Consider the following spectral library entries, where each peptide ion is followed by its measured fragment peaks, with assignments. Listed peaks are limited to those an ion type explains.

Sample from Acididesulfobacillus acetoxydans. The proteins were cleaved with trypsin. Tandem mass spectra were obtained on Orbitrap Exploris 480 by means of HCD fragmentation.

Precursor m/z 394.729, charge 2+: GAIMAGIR
[
101.071 : 7 [a(2)+]
104.053 : 27 [Imm-M]
112.088 : 2 [Imm-R-NH3]
129.066 : 8 [b(2)+]
143.119 : 2 [internal-GI-CO]
157.134 : 11 [internal-AI-CO]
158.094 : 4 [y(1)-NH3+]
171.114 : 2 [internal-GI]
175.120 : 22 [y(1)+]
185.129 : 5 [internal-AI]
214.156 : 17 [a(3)+]
224.141 : 9 [b(3)-H2O+]
242.152 : 3 [b(3)+]
260.108 : 8 [internal-MAG]
265.643 : 4 [y(5)-NH3++]
271.178 : 5 [y(2)-NH3+]
274.156 : 7 [y(5)++]
288.204 : 19 [y(2)+]
355.183 : 2 [b(4)-H2O+]
373.193 : 3 [b(4)+]
385.723 : 68 [precursor-H2O++]
398.255 : 4 [y(4)-H2O+]
399.239 : 10 [y(4)-NH3+]
416.263 : 37 [y(4)+]
483.240 : 5 [b(6)-H2O+]
530.277 : 8 [y(5)-NH3+]
547.305 : 100 [y(5)+]
660.392 : 9 [y(6)+]
]
Chance of being right: 95%

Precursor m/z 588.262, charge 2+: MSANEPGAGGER
[
104.053 : 13 [Imm-M]
175.121 : 5 [y(1)+]
186.088 : 3 [internal-AN]
191.086 : 8 [a(2)+]
201.069 : 6 [b(2)-H2O+]
219.081 : 8 [b(2)+]
244.094 : 5 [internal-NE]
272.108 : 10 [b(3)-H2O+]
290.118 : 3 [b(3)+]
315.131 : 3 [internal-ANE]
322.160 : 10 [y(7)++]
340.163 : 5 [internal-PGAGG]
387.136 : 2 [b(4)-NH3+]
402.166 : 5 [internal-SANE]
404.159 : 5 [b(4)+]
418.205 : 6 [y(4)+]
516.178 : 3 [b(5)-NH3+]
533.204 : 8 [b(5)+]
546.265 : 7 [y(6)+]
643.319 : 100 [y(7)+]
754.346 : 4 [y(8)-H2O+]
772.367 : 11 [y(8)+]
886.410 : 16 [y(9)+]
957.446 : 11 [y(10)+]
1027.444 : 3 [y(11)-NH3+]
1044.476 : 10 [y(11)+]
]
Chance of being right: 99%